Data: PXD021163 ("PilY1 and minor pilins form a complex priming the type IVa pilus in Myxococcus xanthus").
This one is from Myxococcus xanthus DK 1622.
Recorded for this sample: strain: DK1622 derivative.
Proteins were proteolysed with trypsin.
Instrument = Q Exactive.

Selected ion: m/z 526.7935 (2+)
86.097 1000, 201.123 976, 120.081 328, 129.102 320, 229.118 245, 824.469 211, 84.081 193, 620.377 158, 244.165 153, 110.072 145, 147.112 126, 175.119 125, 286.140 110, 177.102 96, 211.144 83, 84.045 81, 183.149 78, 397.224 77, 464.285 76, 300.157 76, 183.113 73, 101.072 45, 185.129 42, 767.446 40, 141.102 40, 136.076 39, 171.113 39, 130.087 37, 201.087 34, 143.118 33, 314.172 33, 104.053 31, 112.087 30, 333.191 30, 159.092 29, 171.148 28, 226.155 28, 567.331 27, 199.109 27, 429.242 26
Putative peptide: DLGFGVGFLK
Assignment confidence: secure
Mods: none
Molecular formula: C51H77N11O13
Monoisotopic mass: 1051.5702 Da
Precursor mass error: +2.1 ppm
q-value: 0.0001
Taxon: Myxococcus xanthus
Measured neutral mass: 1051.572 Da
Stretches of unproven order: D1-L2, G5-V6, G7-L9
Peak labels: 86.10 (L/I immonium) | 201.12 (a2) | 120.08 (F immonium) | 129.10 (y1-H2O) | 229.12 (b2) | 824.47 (y8) | 84.08 (K-NH3 immonium) | 620.38 (y6) | 147.11 (y1) | 286.14 (b3) | 464.29 (y4) | 767.45 (y7) | 171.11 (LG internal) | 130.09 (y1-NH3) | 143.12 (LG-CO internal)